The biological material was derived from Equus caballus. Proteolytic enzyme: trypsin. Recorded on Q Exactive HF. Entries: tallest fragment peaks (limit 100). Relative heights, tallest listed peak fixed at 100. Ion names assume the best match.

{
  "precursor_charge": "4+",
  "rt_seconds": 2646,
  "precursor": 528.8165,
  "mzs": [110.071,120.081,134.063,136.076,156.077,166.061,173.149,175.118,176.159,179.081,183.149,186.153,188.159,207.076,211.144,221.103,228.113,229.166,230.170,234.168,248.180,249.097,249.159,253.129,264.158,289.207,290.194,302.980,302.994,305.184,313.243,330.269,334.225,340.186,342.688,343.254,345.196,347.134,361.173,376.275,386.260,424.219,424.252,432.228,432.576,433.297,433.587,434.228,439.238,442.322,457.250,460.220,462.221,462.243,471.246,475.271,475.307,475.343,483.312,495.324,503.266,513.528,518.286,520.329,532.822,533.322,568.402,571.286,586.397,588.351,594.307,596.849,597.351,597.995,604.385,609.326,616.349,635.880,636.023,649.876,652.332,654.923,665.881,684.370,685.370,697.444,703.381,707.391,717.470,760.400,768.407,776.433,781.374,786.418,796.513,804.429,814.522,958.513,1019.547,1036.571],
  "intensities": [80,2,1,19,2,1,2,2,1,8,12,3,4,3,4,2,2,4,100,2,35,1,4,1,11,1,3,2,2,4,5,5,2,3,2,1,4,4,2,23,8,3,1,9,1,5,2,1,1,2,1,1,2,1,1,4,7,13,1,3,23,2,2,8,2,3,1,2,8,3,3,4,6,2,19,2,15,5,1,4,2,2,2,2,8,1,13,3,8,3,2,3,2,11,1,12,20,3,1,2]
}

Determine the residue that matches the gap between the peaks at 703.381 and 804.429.
Gap: 101.048 | Match: threonine (T) | Residue mass: 101.048

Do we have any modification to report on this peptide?
Modified: yes (a TMT 6/10/11-plex tag on the N-terminus, a TMT 6/10/11-plex tag on K8 and a TMT 6/10/11-plex tag on K13).

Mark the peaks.
y1 (376.28), y2 (475.34), y3 (604.39), y4 (717.47), y5 (814.52), y6^2 (586.40), y7^2 (654.92), b1 (345.20), b2 (432.23), b3 (503.27), b4 (616.35), b5 (703.38), b6 (804.43), b7^2 (471.25), b8^2 (649.88), b8^3 (433.59), y5-H2O (796.51), b5-H2O (685.37), b6-H2O (786.42), b7-H2O^2 (462.24), a3 (475.27), a4 (588.35), a6 (776.43), int(PI-CO) (183.15), int(PI) (211.14), int(PIE) (340.19), int(HK(tmt)) (495.32), int(K(tmt)PI) (568.40), int(K(tmt)PIE) (697.44), imm H (110.07), intact tag (230.17)

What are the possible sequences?
(tmt)-DSALSTHK(tmt)PIEVK(tmt) (prob. 99%)

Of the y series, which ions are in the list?
y1, y2, y3, y4, y5, y6 and y7.

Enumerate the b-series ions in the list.
b1, b2, b3, b4, b5, b6, b7 and b8.